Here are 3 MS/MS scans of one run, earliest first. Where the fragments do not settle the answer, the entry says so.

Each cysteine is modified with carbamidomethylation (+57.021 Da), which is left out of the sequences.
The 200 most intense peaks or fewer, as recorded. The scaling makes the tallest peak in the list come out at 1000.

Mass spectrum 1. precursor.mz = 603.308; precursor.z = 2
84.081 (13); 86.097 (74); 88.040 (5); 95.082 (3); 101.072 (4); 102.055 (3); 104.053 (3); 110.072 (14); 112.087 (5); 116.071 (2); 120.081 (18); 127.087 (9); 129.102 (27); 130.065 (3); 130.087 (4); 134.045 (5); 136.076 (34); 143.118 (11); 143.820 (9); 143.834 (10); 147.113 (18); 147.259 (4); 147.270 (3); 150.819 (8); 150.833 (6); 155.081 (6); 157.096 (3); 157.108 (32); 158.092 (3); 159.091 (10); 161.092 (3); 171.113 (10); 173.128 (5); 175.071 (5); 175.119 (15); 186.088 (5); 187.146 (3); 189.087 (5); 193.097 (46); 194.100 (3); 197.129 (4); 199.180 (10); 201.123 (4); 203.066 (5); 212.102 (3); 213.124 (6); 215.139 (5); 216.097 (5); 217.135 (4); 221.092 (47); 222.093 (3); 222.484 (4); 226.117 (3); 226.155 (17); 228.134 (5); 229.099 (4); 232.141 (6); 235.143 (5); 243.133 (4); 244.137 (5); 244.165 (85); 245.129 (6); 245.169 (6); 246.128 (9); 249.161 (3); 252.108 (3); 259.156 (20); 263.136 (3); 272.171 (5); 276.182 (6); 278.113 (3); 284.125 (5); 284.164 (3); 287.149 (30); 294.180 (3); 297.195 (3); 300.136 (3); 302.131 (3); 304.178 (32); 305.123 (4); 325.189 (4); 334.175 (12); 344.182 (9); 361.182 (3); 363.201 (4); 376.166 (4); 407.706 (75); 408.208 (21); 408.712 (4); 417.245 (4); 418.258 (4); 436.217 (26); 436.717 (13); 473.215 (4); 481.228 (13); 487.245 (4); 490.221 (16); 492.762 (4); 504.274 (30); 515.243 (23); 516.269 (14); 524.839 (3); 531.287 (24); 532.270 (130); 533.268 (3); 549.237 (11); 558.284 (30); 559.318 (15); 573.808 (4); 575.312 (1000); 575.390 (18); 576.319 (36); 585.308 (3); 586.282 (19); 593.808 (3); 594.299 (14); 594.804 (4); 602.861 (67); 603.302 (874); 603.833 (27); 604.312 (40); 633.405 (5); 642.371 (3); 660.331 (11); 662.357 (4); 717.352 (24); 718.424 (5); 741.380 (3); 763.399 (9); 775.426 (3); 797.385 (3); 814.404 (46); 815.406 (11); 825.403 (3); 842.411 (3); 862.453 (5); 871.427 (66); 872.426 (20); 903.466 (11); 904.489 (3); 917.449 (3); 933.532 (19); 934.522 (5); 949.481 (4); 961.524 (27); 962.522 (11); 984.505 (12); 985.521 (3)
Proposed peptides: {"GYLGPGGLEEGR picked at isotope +1": 0.90}
Modifications: none
Matched intensity: 18%
Backbone bonds with an ion: 9 of 11
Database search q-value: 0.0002
Protein: Heparan-alpha-glucosaminide N-acetyltransferase (PSYICH_LOCUS976, A0A9P0CCW1)
Protein positions: 353-364
Observed mass: 1204.601 Da (M+1 peak)
Assigned peaks: {"175.12": "y_1", "232.14": "y_2", "361.18": "y_3", "490.22": "y_4", "660.33": "y_6", "717.35": "y_7", "814.40": "y_8", "407.71": "y_8^2", "871.43": "y_9", "436.22": "y_9^2", "984.51": "y_10", "492.76": "y_10^2", "221.09": "b_2", "334.18": "b_3", "157.11": "y_1-18", "158.09": "y_1-17", "586.28": "y_5-17", "797.39": "y_8-17", "193.10": "a_2", "212.10": "int(GPG)", "228.13": "int(GGL)", "325.19": "int(LGPG)", "86.10": "imm. L/I", "102.06": "imm. E", "112.09": "imm. R-17", "136.08": "imm. Y", "194.10": "a_2 iso1", "222.09": "b_2 iso1", "408.21": "y_8^2 iso1", "408.71": "y_8^2 iso2", "436.72": "y_9^2 iso1", "815.41": "y_8 iso1", "872.43": "y_9 iso1"}

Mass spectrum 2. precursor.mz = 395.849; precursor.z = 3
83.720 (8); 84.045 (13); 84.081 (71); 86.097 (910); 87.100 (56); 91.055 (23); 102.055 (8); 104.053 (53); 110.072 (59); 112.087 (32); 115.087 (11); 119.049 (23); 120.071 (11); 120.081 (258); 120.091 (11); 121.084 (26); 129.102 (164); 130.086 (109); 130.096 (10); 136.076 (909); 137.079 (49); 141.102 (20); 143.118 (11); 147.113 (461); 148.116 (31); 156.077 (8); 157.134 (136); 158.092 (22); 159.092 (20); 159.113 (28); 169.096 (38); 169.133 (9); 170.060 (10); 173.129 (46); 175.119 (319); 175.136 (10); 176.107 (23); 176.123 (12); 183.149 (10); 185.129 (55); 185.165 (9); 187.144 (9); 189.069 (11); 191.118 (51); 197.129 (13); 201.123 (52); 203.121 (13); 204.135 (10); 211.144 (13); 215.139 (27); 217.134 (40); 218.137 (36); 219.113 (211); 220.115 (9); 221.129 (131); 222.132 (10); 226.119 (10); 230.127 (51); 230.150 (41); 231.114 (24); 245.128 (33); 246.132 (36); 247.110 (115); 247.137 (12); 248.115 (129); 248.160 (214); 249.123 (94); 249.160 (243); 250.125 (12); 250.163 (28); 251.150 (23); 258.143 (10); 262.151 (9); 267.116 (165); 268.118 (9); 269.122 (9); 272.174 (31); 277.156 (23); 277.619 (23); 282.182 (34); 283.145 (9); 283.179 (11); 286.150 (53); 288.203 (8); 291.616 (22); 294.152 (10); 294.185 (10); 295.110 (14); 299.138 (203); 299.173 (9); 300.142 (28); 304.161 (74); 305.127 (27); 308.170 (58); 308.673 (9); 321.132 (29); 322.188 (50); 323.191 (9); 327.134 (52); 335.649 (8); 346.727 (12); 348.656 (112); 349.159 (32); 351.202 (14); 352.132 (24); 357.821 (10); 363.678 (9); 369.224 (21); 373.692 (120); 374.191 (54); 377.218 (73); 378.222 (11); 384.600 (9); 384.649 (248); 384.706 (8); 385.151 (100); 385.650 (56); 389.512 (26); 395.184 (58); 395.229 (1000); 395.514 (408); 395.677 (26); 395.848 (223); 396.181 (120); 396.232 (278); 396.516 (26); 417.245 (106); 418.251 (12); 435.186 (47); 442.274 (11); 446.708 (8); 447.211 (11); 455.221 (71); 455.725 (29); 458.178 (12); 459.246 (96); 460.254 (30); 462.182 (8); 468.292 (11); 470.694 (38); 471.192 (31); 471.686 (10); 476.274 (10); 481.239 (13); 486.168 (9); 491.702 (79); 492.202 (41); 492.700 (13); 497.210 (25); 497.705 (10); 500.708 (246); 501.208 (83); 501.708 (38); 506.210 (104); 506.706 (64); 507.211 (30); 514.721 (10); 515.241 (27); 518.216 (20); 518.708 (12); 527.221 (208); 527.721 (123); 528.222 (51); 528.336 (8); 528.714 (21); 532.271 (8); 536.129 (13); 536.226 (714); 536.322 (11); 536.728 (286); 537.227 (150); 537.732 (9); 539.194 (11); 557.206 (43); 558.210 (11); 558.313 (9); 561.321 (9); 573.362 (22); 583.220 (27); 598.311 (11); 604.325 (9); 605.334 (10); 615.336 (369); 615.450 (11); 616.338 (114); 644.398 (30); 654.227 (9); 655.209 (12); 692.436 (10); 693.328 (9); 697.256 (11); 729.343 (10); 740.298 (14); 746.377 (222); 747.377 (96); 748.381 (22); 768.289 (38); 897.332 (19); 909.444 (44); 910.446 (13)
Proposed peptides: none found
Observed mass: 1184.525 Da

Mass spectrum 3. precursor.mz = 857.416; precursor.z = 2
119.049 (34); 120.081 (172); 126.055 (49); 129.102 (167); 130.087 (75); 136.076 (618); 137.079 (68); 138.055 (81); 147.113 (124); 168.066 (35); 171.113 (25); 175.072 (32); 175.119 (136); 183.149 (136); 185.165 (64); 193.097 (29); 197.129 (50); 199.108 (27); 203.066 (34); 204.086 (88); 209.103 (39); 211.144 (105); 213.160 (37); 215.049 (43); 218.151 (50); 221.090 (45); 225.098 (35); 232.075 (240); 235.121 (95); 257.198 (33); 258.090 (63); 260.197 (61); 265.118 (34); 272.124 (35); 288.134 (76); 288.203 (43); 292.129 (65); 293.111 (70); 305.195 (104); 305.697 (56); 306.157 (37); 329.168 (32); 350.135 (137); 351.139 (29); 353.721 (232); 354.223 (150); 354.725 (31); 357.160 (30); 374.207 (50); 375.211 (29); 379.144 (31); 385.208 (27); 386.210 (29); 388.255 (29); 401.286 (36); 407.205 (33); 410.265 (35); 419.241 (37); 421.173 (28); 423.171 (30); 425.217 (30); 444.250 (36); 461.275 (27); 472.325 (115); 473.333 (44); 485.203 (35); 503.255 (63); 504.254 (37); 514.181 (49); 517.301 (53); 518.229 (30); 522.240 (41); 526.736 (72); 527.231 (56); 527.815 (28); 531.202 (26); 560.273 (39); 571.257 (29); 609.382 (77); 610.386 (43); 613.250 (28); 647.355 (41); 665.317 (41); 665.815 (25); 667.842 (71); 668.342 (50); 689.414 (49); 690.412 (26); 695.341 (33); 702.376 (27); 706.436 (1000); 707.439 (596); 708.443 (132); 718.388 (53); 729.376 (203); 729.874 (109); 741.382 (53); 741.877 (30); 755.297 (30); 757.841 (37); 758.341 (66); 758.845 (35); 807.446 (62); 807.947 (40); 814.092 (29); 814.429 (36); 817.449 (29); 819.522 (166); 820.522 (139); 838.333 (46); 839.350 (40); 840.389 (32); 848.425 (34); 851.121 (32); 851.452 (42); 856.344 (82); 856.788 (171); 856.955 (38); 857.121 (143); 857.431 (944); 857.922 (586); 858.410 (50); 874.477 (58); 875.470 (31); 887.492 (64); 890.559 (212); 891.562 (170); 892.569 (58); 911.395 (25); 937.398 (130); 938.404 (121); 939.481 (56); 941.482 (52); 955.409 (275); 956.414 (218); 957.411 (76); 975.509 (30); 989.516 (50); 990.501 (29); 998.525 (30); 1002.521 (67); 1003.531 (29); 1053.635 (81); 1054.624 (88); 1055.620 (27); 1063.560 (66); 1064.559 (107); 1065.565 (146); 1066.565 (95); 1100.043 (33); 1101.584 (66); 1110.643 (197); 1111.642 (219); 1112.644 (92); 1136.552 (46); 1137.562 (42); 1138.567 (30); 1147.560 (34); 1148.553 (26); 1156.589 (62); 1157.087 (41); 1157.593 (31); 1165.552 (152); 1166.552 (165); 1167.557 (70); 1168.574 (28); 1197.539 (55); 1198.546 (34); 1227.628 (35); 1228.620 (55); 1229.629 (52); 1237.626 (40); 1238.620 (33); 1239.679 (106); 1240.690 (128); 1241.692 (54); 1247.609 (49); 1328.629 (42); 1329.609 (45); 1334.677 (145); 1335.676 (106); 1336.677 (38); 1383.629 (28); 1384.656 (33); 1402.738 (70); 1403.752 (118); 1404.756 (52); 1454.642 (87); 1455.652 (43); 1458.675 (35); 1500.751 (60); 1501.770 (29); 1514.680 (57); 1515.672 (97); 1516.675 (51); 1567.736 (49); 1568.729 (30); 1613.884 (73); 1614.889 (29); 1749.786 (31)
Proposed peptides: {"ACFPTFDGVAWNTVK picked at isotope +1": 0.90}
Modifications: only the fixed ones
Matched intensity: 11%
Backbone bonds with an ion: 10 of 14
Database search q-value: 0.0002
Protein: Transferrin (PSYICH_LOCUS2800, A0A9P0CH47)
Protein positions: 473-487
Observed mass: 1712.817 Da (M+1 peak)
Assigned peaks: {"147.11": "y_1", "461.28": "y_4", "647.36": "y_5", "718.39": "y_6", "817.45": "y_7", "874.48": "y_8", "989.52": "y_9", "1237.63": "y_11", "1334.68": "y_12", "667.84": "y_12^2", "741.38": "y_13^2", "232.08": "b_2", "379.14": "b_3", "839.35": "b_7", "129.10": "y_1-18", "130.09": "y_1-17", "444.25": "y_4-17", "560.27": "y_10-17^2", "120.08": "imm. F", "668.34": "y_12^2 iso1", "741.88": "y_13^2 iso1", "1238.62": "y_11 iso1", "1335.68": "y_12 iso1", "1336.68": "y_12 iso2"}

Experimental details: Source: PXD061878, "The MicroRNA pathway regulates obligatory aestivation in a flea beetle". Sample: Psylliodes chrysocephalus. Recorded for this sample: material: whole body, adult females (pool of 4). Digest: trypsin. Setup: Q Exactive, HCD.